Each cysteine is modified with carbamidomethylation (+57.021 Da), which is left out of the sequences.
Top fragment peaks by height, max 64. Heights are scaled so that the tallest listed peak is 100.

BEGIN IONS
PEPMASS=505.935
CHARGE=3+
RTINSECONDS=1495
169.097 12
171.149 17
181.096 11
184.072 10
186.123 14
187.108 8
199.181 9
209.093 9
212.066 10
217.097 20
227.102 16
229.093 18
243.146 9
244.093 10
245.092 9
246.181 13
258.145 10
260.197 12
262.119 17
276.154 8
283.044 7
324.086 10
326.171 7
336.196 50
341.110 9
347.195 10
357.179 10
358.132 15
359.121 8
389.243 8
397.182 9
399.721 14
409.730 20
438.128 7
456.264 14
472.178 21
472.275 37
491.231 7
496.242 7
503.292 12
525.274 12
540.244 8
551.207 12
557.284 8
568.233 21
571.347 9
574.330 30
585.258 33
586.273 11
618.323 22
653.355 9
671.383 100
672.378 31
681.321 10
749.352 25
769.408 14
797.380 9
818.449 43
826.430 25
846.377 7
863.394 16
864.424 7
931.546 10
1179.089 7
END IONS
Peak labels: internal-PA = 169.097; b2-NH3 = 212.066; b2 = 229.093; internal-NK = 243.146; internal-NE = 244.093; y6^2 = 336.196; b3-NH3 = 341.110; internal-ENL = 357.179; b3 = 358.132; y3 = 389.243; internal-PANN = 397.182; y7^2 = 409.730; b4 = 472.178; y4 = 503.292; internal-PANNK = 525.274; b5-NH3 = 568.233; y5 = 574.330; b5 = 585.258; y6 = 671.383; b6-NH3 = 681.321; y7 = 818.449; y8 = 931.546
Assignment: NNENLIFPANNKK
Estimated probability: 99%
Modified residues: none; Share of listed intensity explained: 47%; Observed mass: 1514.783 Da; Stretches of unproven order: N11-K13

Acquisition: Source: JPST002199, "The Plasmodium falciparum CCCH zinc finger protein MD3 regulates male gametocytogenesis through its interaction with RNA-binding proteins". Sample details: organism: Plasmodium falciparum. Digestion: trypsin. Precursor fragmentation: HCD.